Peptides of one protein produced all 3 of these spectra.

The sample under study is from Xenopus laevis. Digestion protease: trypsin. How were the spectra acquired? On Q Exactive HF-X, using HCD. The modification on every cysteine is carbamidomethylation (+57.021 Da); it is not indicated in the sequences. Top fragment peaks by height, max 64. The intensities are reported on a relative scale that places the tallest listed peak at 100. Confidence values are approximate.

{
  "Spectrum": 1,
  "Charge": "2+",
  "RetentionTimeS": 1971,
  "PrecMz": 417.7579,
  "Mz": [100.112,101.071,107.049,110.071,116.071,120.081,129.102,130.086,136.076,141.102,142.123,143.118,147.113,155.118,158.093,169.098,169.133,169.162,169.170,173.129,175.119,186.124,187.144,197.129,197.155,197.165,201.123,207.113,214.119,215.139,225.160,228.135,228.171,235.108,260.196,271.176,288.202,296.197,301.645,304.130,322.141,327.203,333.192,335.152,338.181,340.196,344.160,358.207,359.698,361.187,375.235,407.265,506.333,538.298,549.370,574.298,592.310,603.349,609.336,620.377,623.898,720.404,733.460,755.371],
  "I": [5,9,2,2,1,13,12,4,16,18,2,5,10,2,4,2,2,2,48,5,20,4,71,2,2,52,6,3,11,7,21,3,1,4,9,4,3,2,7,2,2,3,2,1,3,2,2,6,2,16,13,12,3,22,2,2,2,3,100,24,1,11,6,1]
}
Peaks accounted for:
y1+: 147.113
y2+: 260.196
y3+: 407.265
y4+: 506.333
y5+: 620.377
y6+: 733.460
b2+: 215.139
y1-H2O+: 129.102
y1-NH3+: 130.086
y5-NH3+: 603.349
b2-H2O+: 197.129
a2+: 187.144
internal LNV: 327.203
internal NVF: 361.187
immonium F: 120.081
What it could be:
  TLNVFLK: 99%

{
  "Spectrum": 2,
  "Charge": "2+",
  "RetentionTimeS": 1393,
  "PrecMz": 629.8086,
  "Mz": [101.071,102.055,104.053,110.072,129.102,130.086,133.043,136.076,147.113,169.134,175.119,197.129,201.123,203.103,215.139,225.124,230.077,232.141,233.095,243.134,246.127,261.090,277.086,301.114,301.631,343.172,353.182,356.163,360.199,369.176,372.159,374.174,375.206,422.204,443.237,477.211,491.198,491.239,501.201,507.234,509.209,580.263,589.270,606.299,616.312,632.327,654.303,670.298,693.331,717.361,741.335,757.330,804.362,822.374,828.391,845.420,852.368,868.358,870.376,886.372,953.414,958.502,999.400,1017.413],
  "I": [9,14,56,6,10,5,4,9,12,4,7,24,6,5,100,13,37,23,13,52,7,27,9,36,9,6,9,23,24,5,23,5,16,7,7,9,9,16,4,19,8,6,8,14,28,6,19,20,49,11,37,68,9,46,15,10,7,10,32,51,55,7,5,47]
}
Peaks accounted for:
y1+: 147.113
y3+: 375.206
y6+: 616.312
y7+: 717.361
y8+: 845.420
y9+: 958.502
b2+: 230.077
b3+: 301.114
y1-H2O+: 129.102
y1-NH3+: 130.086
y8-NH3+: 828.391
immonium Q: 101.071
immonium M: 104.053
What it could be:
  DNAIQTPGSPMK: 99%
Another precursor seems to contribute: ELMESYM[+15.9949]QGR (2+), giving y1+ 175.119, y2+ 232.141, b2+ 243.134, y3+ 360.199, b3+ 374.174, y4+ 507.234, y5+ 670.298, y6+ 757.330, y7+ 886.372, y8+ 1017.413

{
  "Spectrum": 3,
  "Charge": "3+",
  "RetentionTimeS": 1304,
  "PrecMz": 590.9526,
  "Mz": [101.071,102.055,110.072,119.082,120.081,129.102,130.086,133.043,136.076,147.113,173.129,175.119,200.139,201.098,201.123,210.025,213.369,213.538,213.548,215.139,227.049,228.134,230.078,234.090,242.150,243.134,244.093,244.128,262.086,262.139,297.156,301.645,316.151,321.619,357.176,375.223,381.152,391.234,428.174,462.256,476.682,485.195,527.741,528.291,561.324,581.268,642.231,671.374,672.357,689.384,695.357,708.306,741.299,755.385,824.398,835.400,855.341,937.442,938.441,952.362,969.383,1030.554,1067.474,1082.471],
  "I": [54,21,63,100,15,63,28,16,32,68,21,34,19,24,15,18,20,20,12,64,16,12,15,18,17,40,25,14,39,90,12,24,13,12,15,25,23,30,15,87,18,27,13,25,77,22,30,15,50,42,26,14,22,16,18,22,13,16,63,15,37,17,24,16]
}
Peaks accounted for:
y1+: 147.113
y2+: 262.139
y3+: 375.223
y4+: 462.256
y5+: 561.324
y6+: 689.384
y9+: 1030.554
y13++: 755.385
y14++: 835.400
b2+: 262.086
b5+: 642.231
b5++: 321.619
b6+: 741.299
b7+: 855.341
b7++: 428.174
b8+: 969.383
b8++: 485.195
b9+: 1082.471
y1-H2O+: 129.102
y1-NH3+: 130.086
y2-H2O+: 244.128
y6-H2O+: 671.374
y6-NH3+: 672.357
b8-NH3+: 952.362
b8-NH3++: 476.682
a2+: 234.090
internal SI-CO: 173.129
internal NL-CO: 200.139
internal SI: 201.123
internal NL: 228.134
internal LQ: 242.150
internal NE: 244.093
internal SID: 316.151
internal NEH: 381.152
immonium Q: 101.071
immonium E: 102.055
immonium H: 110.072
immonium C(cam): 133.043
What it could be:
  TCNEHVNNLQVSIDK: 99%

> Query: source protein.
Complement C3 (c3.L, A0A1L8H349).